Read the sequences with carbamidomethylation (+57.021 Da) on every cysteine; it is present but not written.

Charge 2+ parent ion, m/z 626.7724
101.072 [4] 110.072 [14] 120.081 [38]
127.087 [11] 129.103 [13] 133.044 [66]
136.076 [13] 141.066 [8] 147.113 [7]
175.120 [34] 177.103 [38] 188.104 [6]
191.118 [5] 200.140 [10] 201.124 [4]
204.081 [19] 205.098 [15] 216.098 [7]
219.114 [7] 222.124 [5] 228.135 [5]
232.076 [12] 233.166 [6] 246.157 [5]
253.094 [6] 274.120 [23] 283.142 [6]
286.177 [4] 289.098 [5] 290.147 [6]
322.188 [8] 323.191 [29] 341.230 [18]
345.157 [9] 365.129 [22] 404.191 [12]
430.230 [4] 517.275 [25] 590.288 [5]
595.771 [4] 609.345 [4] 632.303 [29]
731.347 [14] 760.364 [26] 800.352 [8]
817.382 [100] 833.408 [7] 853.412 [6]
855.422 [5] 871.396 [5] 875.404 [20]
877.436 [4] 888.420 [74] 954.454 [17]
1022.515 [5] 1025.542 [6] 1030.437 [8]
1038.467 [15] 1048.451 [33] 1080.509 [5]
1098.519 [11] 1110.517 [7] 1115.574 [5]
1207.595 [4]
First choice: GFCAGQDLNDR
Conf.: 99%
Modified residues: only the fixed ones
Chemical formula: C50H77N17O19S
Mass error: +0.0 ppm
Intensity explained: 62%
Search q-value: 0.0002
Precursor neutral mass: 1251.530 Da
Residues whose order the peaks leave open: G1-F2
Explained peaks: [(175.12, "y1"), (290.15, "y2"), (404.19, "y3"), (517.28, "y4"), (632.30, "y5"), (760.36, "y6"), (817.38, "y7"), (888.42, "y8"), (1048.45, "y9"), (205.10, "b2"), (365.13, "b3"), (800.35, "y7-NH3"), (871.40, "y8-NH3"), (1030.44, "y9-H2O"), (177.10, "a2"), (200.14, "int LN-CO"), (204.08, "int CA-CO"), (228.14, "int LN"), (232.08, "int CA"), (289.10, "int CAG"), (101.07, "imm(Q)"), (120.08, "imm(F)"), (133.04, "imm(C(cam))")]

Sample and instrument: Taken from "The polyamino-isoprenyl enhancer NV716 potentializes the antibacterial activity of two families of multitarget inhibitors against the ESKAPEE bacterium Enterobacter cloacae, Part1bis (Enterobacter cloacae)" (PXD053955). organism=Enterobacter cloacae. Recorded for this sample: strain: ATCC 23355; material: cell lysate; extract: streptavidin enrichment of click-labelled proteins. The protein sample was treated with trypsin for digestion. Recorded on Q Exactive Plus. These are deconvoluted peaks, so an ion of higher charge, the precursor included, can appear at its 1+ m/z.